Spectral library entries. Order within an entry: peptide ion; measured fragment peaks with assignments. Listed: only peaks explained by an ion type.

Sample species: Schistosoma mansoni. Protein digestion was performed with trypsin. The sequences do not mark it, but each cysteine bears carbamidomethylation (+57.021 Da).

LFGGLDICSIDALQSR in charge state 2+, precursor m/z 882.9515
133.043 | 4% <Imm-C(cam)>
143.118 | 4% <int. GL-CO>
171.112 | 7% <int. GL>
173.129 | 5% <int. SI-CO>
175.119 | 20% <y1>
183.112 | 6% <int. SI-H2O>
201.123 | 9% <int. SI>
205.097 | 4% <int. FG>
228.133 | 12% <int. GGL>
229.117 | 8% <int. LD>
233.164 | 27% <a2>
245.128 | 6% <y2-NH3>
261.159 | 10% <b2>
262.151 | 8% <y2>
274.122 | 4% <int. IC>
286.140 | 6% <int. GLD>
343.162 | 21% <int. GGLD>
347.207 | 11% <a4>
375.200 | 7% <b4>
390.210 | 9% <y3>
503.295 | 8% <y4>
557.307 | 5% <y5-NH3>
574.330 | 70% <y5>
603.316 | 7% <b6>
689.357 | 26% <y6>
802.444 | 11% <y7>
889.469 | 47% <y8>
1031.492 | 5% <y9-H2O>
1032.467 | 7% <y9-NH3>
1049.506 | 100% <y9>
1162.587 | 48% <y10>
1277.617 | 50% <y11>
1390.704 | 5% <y12>
1447.724 | 8% <y13>
1504.751 | 18% <y14>
Posterior probability: 99%

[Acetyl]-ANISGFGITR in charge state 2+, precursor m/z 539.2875
86.060 | 12% <a1>
86.097 | 91% <Imm-L/I>
112.087 | 5% <Imm-R-NH3>
114.055 | 55% <b1>
120.081 | 96% <Imm-F>
143.118 | 5% <int. GI-CO>
158.092 | 9% <y1-NH3>
171.112 | 6% <int. GI>
175.119 | 41% <y1>
183.113 | 10% <int. IS-H2O>
197.128 | 7% <int. IT-H2O>
201.124 | 7% <int. IS>
205.097 | 4% <int. GF>
215.138 | 5% <int. IT>
228.097 | 54% <b2>
259.139 | 12% <y2-NH3>
262.118 | 4% <int. GFG>
276.167 | 6% <y2>
313.186 | 13% <a3>
341.182 | 7% <b3>
349.150 | 9% <int. SGFG>
446.272 | 11% <y4>
650.361 | 39% <y6>
737.393 | 100% <y7>
850.480 | 6% <y8>
Posterior probability: 99%

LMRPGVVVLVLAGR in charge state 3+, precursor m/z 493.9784
175.119 | 68% <y1>
215.114 | 16% <y2-NH3>
232.140 | 16% <y2>
286.152 | 23% <y3-NH3>
303.177 | 48% <y3>
399.233 | 10% <y4-NH3>
401.233 | 19% <b3>
416.261 | 100% <y4>
515.329 | 100% <y5>
555.307 | 14% <b5>
626.381 | 59% <a6>
628.412 | 77% <y6>
654.374 | 75% <b6>
727.477 | 32% <y7>
753.444 | 99% <b7>
824.516 | 62% <a8>
852.512 | 73% <b8>
937.600 | 29% <a9>
965.593 | 24% <b9>
Posterior probability: 99%

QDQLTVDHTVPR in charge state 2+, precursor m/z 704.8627
101.071 | 54% <a1>
110.071 | 88% <Imm-H>
112.087 | 13% <Imm-R-NH3>
175.119 | 91% <y1>
226.082 | 23% <b2-H2O>
227.066 | 18% <b2-NH3>
244.092 | 28% <b2>
255.144 | 13% <y2-NH3>
272.171 | 49% <y2>
354.138 | 18% <b3-H2O>
355.123 | 45% <b3-NH3>
371.239 | 12% <y3>
372.150 | 24% <b3>
472.285 | 16% <y4>
609.347 | 100% <y5>
724.377 | 36% <y6>
823.440 | 31% <y7>
924.490 | 69% <y8>
1037.570 | 30% <y9>
Posterior probability: 99%

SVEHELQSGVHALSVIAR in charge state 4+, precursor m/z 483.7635
159.113 | 87% <a2>
175.118 | 75% <y1>
187.108 | 25% <b2>
246.156 | 18% <y2>
342.213 | 14% <y3-NH3>
359.240 | 27% <y3>
378.140 | 17% <int. EHE-H2O>
396.151 | 21% <int. EHE>
453.210 | 16% <b4>
458.307 | 15% <y4>
545.339 | 61% <y5>
582.251 | 16% <b5>
658.424 | 75% <y6>
695.336 | 15% <b6>
729.462 | 94% <y7>
866.520 | 100% <y8>
1220.671 | 23% <y12-NH3>
Posterior probability: 99%